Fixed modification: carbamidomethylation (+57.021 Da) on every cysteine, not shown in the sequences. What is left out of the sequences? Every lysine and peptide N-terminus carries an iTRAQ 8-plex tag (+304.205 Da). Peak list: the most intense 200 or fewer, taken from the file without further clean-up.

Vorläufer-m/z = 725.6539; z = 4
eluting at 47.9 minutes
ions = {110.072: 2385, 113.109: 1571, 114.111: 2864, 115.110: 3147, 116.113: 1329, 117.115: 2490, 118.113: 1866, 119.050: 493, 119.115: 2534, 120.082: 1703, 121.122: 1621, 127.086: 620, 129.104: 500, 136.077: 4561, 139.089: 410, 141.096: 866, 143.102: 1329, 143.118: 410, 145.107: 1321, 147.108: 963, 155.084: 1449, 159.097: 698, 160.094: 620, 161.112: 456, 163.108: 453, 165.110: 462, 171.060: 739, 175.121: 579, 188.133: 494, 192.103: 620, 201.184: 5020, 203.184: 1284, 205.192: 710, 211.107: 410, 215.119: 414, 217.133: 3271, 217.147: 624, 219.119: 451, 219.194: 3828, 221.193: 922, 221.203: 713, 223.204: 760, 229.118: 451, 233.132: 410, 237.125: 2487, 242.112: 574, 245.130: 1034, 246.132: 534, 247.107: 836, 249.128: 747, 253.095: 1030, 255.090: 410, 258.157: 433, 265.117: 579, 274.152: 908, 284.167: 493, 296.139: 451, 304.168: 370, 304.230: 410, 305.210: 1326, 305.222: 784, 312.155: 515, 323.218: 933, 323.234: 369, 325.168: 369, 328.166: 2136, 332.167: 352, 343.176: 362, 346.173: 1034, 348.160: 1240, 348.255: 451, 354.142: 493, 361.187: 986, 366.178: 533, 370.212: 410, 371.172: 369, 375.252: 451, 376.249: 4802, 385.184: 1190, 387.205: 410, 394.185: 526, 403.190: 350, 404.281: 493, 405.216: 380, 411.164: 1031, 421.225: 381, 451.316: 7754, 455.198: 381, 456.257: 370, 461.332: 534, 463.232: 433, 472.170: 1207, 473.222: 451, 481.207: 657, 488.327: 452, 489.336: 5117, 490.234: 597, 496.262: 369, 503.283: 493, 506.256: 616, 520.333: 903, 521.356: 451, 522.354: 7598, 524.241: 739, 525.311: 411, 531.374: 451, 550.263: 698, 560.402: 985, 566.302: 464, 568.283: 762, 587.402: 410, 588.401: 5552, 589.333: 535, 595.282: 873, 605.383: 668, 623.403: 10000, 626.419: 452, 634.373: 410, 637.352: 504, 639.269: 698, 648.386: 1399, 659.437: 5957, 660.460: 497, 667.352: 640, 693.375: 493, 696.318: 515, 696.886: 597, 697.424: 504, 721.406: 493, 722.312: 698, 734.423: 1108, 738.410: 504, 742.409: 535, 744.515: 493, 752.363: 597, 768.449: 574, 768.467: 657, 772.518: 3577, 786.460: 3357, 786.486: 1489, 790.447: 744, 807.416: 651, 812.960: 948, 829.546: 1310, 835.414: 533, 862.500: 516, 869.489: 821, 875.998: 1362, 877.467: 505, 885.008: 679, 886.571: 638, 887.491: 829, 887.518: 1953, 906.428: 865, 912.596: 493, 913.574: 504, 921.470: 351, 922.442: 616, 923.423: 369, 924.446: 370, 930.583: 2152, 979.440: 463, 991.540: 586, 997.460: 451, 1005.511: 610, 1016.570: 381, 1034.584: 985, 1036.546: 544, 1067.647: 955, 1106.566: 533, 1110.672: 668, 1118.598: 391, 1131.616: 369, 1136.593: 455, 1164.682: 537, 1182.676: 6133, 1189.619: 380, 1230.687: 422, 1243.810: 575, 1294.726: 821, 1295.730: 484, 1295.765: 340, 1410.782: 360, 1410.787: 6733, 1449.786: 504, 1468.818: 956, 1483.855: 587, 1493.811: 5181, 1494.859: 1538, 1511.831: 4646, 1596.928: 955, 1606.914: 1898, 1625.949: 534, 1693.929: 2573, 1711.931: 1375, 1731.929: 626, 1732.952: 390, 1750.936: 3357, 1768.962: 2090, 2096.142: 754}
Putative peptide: ALVAIGTHDLDTLSGPFTYTAK (99%)
Modifications: only the fixed ones
Error: -3.0 ppm
Cleavages seen: 21 of 21
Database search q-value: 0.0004
Precursor neutral mass: 2898.586 Da
Annotation: 451.32 -> y1, 522.35 -> y2, 623.40 -> y3, 786.46 -> y4, 887.52 -> y5, 1034.58 -> y6, 1131.62 -> y7, 376.25 -> b1, 489.34 -> b2, 588.40 -> b3, 659.44 -> b4, 772.52 -> b5, 829.55 -> b6, 930.58 -> b7, 1067.65 -> b8, 1182.68 -> b9, 1295.77 -> b10, 648.39 -> b10++, 1410.79 -> b11, 1511.83 -> b12, 812.96 -> b13++, 1711.93 -> b14, 1768.96 -> b15, 1189.62 -> b20++, 605.38 -> y3-H2O, 768.47 -> y4-H2O, 869.49 -> y5-H2O, 1016.57 -> y6-H2O, 912.60 -> b7-H2O, 1164.68 -> b9-H2O, 696.89 -> b11-H2O++, 1493.81 -> b12-H2O, 1606.91 -> b13-H2O, 1693.93 -> b14-H2O, 1750.94 -> b15-H2O, 876.00 -> b15-H2O++, 2096.14 -> b18-H2O, 348.26 -> a1, 461.33 -> a2, 560.40 -> a3, 721.41 -> p-NH3++++, 217.13 -> int PF-CO, 229.12 -> int DL, 237.13 -> int TY-CO, 242.11 -> int SGP, 245.13 -> int PF, 247.11 -> int TY-H2O, 265.12 -> int TY, 328.17 -> int PFT-H2O, 346.17 -> int PFT, 354.14 -> int THD, 366.18 -> int HDL, 411.16 -> int GTHD, 110.07 -> imm(H), 136.08 -> imm(Y), 305.21 -> intact tag, 113.11 -> tag reporter, 114.11 -> tag reporter, 115.11 -> tag reporter, 116.11 -> tag reporter, 117.12 -> tag reporter, 118.11 -> tag reporter, 119.12 -> tag reporter, 121.12 -> tag reporter

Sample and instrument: The sample was prepared from Mus musculus. Sample conditions: material: cultured fibroblast cells; time: 24 h treatment; medium: DMEM with 10% fetal bovine serum; mixed in run: normal NIH-3T3 and Ras-transformed NIH-3T3 cells treated with vehicle (DMSO), geldanamycin, PU-H71 or pochoxime A. Proteins were proteolysed with trypsin. Acquisition was done on TripleTOF 5600.